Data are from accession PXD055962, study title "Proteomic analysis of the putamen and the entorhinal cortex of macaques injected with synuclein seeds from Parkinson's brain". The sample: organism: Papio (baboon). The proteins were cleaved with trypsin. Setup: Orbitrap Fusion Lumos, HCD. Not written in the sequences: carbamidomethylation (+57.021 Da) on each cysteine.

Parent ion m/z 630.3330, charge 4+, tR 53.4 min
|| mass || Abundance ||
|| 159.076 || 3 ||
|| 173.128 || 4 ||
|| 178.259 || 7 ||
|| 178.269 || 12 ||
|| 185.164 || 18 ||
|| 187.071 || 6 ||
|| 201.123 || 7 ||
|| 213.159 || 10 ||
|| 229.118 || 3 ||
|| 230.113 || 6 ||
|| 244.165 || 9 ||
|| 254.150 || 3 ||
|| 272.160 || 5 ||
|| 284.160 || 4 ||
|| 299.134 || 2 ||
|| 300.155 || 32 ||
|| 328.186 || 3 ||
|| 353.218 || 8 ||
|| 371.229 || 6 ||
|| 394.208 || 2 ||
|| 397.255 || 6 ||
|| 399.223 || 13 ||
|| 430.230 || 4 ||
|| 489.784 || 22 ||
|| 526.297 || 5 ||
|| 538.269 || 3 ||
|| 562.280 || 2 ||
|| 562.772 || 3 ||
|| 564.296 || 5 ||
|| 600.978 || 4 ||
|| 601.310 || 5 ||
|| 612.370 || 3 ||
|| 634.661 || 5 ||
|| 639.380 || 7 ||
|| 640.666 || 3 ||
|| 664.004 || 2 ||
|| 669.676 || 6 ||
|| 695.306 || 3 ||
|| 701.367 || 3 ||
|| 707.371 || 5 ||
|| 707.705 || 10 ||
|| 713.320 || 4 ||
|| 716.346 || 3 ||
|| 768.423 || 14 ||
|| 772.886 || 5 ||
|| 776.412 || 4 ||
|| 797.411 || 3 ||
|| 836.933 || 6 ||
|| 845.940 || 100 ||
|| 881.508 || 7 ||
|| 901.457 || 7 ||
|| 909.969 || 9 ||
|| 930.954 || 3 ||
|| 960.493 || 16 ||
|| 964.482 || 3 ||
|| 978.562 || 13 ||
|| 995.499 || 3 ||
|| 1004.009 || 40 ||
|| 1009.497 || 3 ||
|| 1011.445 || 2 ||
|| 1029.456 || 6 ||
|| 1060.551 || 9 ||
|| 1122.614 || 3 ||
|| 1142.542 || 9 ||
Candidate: ADLVLSTQPGREEGSPLELEHLK [confident, 99%]
Modifications: none; Theoretical neutral mass: 2517.3075 Da; Precursor mass error: -1.8 ppm; Intensity explained: 77%; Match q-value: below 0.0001; From protein: Amino acid transporter heavy chain SLC3A2 (SLC3A2, A0A2I3N0V4); Position in protein: 563-585; Neutral mass: 2517.303 Da; Order taken from the database: A1-D2, G10-E13, G14-S15, H21-K23
Peaks accounted for: [(397.255, "y_3"), (526.297, "y_4"), (639.380, "y_5"), (768.423, "y_6"), (881.508, "y_7"), (978.562, "y_8"), (489.784, "y_8²⁺"), (1122.614, "y_10"), (797.411, "y_14²⁺"), (845.940, "y_15²⁺"), (564.296, "y_15³⁺"), (909.969, "y_16²⁺"), (960.493, "y_17²⁺"), (640.666, "y_17³⁺"), (1004.009, "y_18²⁺"), (669.676, "y_18³⁺"), (1060.551, "y_19²⁺"), (707.371, "y_19³⁺"), (187.071, "b_2"), (300.155, "b_3"), (399.223, "b_4"), (836.933, "y_15-H2O²⁺"), (901.457, "y_16-NH3²⁺"), (995.499, "y_18-NH3²⁺"), (159.076, "a_2"), (272.160, "a_3"), (371.229, "a_4"), (173.128, "internal LS-CO"), (185.164, "internal LV-CO"), (201.123, "internal LS"), (213.159, "internal LV"), (229.118, "internal DL"), (230.113, "internal TQ"), (328.186, "internal DLV"), (430.230, "internal LSTQ"), (707.705, "y_19³⁺ isotope")]